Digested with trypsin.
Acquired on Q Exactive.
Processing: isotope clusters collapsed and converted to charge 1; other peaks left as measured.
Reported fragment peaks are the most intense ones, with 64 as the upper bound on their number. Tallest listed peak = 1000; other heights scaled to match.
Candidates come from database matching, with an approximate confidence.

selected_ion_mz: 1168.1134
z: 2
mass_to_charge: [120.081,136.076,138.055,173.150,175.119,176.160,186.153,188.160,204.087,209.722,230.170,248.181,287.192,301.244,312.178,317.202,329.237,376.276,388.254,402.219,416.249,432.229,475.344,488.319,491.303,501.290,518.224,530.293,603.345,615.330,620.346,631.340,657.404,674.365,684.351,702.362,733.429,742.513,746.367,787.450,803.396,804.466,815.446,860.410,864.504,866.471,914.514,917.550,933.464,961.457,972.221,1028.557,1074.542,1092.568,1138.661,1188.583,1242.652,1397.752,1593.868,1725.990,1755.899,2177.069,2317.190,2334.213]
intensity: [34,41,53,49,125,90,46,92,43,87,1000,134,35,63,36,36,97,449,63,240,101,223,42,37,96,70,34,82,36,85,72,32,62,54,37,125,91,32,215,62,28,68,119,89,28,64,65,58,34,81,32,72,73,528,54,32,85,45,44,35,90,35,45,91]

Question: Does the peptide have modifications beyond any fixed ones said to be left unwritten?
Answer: Yes. Mods: a TMT 6/10/11-plex tag on the N-terminus and a TMT 6/10/11-plex tag on K16.

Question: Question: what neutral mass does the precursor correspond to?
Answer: 2334.212 Da = 2 × (m/z − 1.00728).

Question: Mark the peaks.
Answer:
ion	m/z
whole tag	230.170
y1	376.276
a1	388.254
b1	416.249
y2	491.303
b2	530.293
a3	603.345
y3	620.346
b3	631.340
y4	733.429
b4	746.367
y5	804.466
b5	860.410
y6	917.550
a6	933.464
b6	961.457
b7	1074.542
b8	1188.583

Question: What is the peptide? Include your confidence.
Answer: (tmt)-WNTDNTLNTELALEDK(tmt)
Posterior probability: 99%

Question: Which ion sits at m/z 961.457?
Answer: Ion: b6. m/z: 961.457. Corresponds to the first 6 residues (WNTDNT), charge 1+.

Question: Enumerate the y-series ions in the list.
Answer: y1, y2, y3, y4, y5 and y6.

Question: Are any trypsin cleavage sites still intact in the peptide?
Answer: Count: 0.

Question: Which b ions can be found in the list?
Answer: b1, b2, b3, b4, b5, b6, b7 and b8.